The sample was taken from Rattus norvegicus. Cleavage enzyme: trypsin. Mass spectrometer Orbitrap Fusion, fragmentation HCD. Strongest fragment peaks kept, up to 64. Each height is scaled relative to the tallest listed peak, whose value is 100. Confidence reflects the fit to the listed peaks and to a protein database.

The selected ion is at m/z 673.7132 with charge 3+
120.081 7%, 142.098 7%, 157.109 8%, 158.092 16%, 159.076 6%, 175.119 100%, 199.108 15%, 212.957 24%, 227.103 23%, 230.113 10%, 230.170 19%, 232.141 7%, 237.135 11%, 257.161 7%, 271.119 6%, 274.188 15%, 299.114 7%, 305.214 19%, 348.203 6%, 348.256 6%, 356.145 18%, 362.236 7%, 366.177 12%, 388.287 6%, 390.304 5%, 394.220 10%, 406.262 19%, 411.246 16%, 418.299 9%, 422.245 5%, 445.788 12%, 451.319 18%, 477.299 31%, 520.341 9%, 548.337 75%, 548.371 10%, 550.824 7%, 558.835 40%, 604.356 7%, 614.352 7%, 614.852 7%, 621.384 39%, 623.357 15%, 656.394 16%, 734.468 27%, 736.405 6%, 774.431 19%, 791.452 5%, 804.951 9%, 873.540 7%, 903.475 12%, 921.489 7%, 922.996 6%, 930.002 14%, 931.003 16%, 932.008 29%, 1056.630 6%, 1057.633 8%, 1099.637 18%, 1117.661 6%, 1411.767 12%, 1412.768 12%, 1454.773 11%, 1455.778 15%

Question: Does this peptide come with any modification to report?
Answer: Yes, the peptide has a TMTpro tag on the N-terminus.

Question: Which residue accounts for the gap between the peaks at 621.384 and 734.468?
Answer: With a residue mass of 113.084, leucine or isoleucine (L/I) matches the gap of 113.084.

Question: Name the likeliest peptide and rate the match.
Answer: (tmtpro)-TAAPEEPERLPLHVR - 99%

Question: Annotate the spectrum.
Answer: 175.119 (y1) | 548.337 (b3) | 558.835 (y9++) | 621.384 (y5) | 477.299 (b2) | 734.468 (y6) | 227.103 (int PE) | 774.431 (b5) | 305.214 (tag ion) | 406.262 (b1) | 1099.637 (y9-NH3) | 356.145 (int PEE) | 411.246 (y3) | 158.092 (y1-NH3) | 199.108 (int PE-CO) | 1455.778 (y12-NH3 isotope) | 274.188 (y2) | 623.357 (y10++) | 445.788 (y7++) | 903.475 (b6) | 237.135 (int HV) | 1454.773 (y12-NH3) | 394.220 (y3-NH3) | 804.951 (b12++) | 520.341 (a3) | 157.109 (y1-H2O) | 614.852 (y10-H2O++ isotope) | 873.540 (y7-NH3) | 614.352 (y10-H2O++) | 604.356 (y5-NH3) | 257.161 (y2-NH3) | 736.405 (y12++) | 348.203 (int PLH)

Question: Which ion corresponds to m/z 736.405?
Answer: m/z 736.405 corresponds to y12++, i.e. the last 12 residues (PEEPERLPLHVR), charge 2+.

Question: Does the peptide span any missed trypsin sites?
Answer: 1, namely after R9.

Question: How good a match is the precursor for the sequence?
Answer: Theoretical m/z = 673.7151, thus error = -2.8 ppm.